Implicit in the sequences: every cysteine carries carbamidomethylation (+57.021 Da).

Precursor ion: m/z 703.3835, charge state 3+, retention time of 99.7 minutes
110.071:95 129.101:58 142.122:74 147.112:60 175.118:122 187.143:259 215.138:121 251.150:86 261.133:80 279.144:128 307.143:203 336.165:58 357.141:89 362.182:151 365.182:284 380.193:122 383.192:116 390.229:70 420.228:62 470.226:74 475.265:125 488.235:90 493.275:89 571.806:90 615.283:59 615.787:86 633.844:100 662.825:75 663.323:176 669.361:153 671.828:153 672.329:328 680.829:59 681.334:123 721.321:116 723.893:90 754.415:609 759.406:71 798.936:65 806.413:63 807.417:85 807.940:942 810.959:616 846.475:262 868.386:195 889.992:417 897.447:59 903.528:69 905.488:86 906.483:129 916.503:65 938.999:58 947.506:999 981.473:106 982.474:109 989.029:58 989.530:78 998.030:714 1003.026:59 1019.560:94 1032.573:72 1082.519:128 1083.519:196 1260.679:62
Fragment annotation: y18²⁺ (947.51), y19²⁺ (998.03), y15²⁺ (810.96), y14²⁺ (754.42), y17²⁺ (889.99), y16²⁺ (846.48), a2 (187.14), y12²⁺ (669.36), y1 (175.12), b2 (215.14), y11²⁺ (633.84), b5 (488.24), y19-H2O²⁺ iso1 (989.53), b5-H2O (470.23), y6²⁺ (390.23), y19-H2O²⁺ (989.03), y18-NH3²⁺ (939.00)
Hits: {"ITDSALVAAATLSDRYITAR": "99%"}
Mods: none | Chemical formula: C91H154N26O31 | Monoisotopic mass: 2107.1273 Da | Error: +0.6 ppm | Share of listed intensity explained: 45% | Protein match: Chaperone protein ClpB (clpB, P9WPD1) | Measured neutral mass: 2107.129 Da

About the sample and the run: Sample organism: Mycobacterium tuberculosis H37Rv. Digestion protease: trypsin. The mass spectrometer used for acquisition was Orbitrap Eclipse.